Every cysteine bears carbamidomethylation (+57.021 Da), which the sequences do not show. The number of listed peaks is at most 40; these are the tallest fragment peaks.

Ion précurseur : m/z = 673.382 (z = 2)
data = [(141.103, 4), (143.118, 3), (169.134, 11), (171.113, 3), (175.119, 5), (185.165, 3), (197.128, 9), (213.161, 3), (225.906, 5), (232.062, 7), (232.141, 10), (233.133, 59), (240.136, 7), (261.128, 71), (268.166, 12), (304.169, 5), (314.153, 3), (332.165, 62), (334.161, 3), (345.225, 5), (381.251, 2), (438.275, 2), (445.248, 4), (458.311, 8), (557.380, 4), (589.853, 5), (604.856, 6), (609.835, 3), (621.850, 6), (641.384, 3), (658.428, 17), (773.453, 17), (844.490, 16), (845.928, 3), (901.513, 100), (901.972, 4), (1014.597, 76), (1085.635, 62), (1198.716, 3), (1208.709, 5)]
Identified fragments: 175.119: y1 | 232.141: y2 | 345.225: y3 | 458.311: y4 | 557.380: y5 | 658.428: y6 | 773.453: y7 | 844.490: y8 | 901.513: y9 | 1014.597: y10 | 1085.635: y11 | 1198.716: y12 | 261.128: b2 | 332.165: b3 | 445.248: b4 | 197.128: b2-CH4SO | 268.166: b3-CH4SO | 314.153: b3-H2O | 381.251: b4-CH4SO | 438.275: b5-CH4SO | 233.133: a2 | 304.169: a3 | 641.384: parent-CH4SO 2+ | 143.118: internal LG-CO | 171.113: internal LG | 185.165: internal VL-CO | 213.161: internal VL
Plausible peptides:
1. M[+15.9949]LALGADTVLLGR [confident]
PTMs: oxidation on M1 | Bonds covered: 12 of 12 | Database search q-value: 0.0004 | Observed mass: 1344.749 Da | Order taken from the database: none

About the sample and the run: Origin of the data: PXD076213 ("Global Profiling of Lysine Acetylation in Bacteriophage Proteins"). Digestion enzyme: trypsin. Fragmentation: HCD; instrument: Q Exactive HF.